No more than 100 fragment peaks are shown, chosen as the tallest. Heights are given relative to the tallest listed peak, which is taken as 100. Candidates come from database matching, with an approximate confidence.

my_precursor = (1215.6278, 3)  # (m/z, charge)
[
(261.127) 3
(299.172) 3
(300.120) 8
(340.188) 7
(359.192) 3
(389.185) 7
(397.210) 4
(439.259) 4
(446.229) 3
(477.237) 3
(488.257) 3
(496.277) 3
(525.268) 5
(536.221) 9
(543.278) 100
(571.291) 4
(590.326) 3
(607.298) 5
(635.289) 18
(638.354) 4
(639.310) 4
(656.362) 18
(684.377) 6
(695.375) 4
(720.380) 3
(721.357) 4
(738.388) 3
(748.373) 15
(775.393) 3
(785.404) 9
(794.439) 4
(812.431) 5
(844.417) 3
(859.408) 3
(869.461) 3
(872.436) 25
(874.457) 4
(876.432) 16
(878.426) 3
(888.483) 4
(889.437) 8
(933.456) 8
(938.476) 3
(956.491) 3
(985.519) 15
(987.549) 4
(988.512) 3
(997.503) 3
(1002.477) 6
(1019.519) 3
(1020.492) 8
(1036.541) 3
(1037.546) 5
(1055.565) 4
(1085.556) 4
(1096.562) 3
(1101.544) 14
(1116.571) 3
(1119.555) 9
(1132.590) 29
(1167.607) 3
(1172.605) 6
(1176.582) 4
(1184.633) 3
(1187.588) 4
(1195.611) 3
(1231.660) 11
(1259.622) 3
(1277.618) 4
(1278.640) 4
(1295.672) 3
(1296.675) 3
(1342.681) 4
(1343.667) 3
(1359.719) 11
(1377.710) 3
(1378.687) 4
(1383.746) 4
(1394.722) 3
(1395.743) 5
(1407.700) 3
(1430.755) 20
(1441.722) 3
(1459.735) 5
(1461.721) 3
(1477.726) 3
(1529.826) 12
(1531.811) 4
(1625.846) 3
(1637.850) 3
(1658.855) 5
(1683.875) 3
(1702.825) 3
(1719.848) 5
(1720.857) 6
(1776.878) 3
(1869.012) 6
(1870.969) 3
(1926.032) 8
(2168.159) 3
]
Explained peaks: y3 359.192, y4 446.229, y5 543.278, y6 656.362, y7 785.404, y8 872.436, y9 985.519, y10 1132.590, y11 1231.660, y12 1359.719, y13 1430.755, y14 1529.826, y15 1658.855, y17 1869.012, y18 1926.032, y22^2+ 1184.633, b2 261.127, b3 389.185, b4 536.221, b5 635.289, b6 748.373, b7 876.432, b8 933.456, b9 1020.492, b10 1119.555, b11 1176.582, b12 1277.618, b13 1378.687, b14 1477.726, b16 1719.848, b17 1776.878, y5-H2O 525.268, y6-H2O 638.354, y12-NH3 1342.681, y32-H2O^2+ 1683.875, b5-CH4SO 571.291, b6-CH4SO 684.377, b7-CH4SO 812.431, b7-NH3 859.408, b8-CH4SO 869.461, b9-CH4SO 956.491, b9-H2O 1002.477, b10-H2O 1101.544, b12-H2O 1259.622, b14-H2O 1459.735, b16-NH3 1702.825, a5 607.298, a6 720.380, int. LQG 299.172, int. PSD 300.120, int. PLE 340.188, int. GPLE 397.210, int. PLEV 439.259, int. FLSE 477.237, int. LQM(ox)V 488.257, b16 M+1 1720.857
Assignment: M(ox)LQM(ox)VLQGSVGTTVNQGPLEVAQVFLSEIPSDPK (confidence 0.99)
Modifications: oxidation on M1 and oxidation on M4 | Elemental formula: C159H262N40O53S2 | Theoretical neutral mass: 3643.8477 Da | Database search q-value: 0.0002 | Source protein: Dedicator of cytokinesis protein 7 (DOCK7, Q96N67) | Location: 2020-2053 | Neutral mass: 3643.862 Da | Order taken from the database: M1-L2, N15-Q16, P18-L19, D32-K34

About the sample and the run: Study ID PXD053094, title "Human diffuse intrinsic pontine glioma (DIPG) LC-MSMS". Derived from Homo sapiens. Whole-cell lysates of DIPG cells immunoprecipitated with anti-Flag affinity gel, eluates run on SDS-PAGE, Coomassie-stained bands excised, in-gel digested and analysed by LC-MS/MS on a Q Exactive HF; database search against human UniProt at 1% FDR. Experimental condition: material: anti-Flag immunoprecipitate from whole-cell lysate; extract: Flag affinity pull-down, SDS-PAGE gel bands. Cleavage enzyme: trypsin. Precursors were fragmented using HCD; instrument: Q Exactive HF.